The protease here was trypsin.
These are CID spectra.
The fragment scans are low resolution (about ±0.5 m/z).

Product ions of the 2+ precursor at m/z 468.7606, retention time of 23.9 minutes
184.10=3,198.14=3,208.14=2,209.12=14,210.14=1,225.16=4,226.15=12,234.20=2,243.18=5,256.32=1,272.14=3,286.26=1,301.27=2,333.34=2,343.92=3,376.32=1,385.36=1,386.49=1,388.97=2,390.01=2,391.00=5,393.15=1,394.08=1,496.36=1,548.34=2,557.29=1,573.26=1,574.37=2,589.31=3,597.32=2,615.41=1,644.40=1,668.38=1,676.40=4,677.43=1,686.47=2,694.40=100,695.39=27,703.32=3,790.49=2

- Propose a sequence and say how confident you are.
  1. NKPTYVSK (prob. 99%)

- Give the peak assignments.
  y_6 694.40 | y_6 iso1 695.39 | b_2-NH3 226.15 | b_2 243.18 | y_6-H2O 676.40 | b_2-H2O 225.16 | b_6 703.32 | y_2 234.20 | y_5 597.32 | b_6-NH3 686.47

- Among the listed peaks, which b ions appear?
  b2 and b6.

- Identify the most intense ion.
  The ion y_6 gives the peak at m/z 694.40; it corresponds to the last 6 residues (PTYVSK), charge 1+.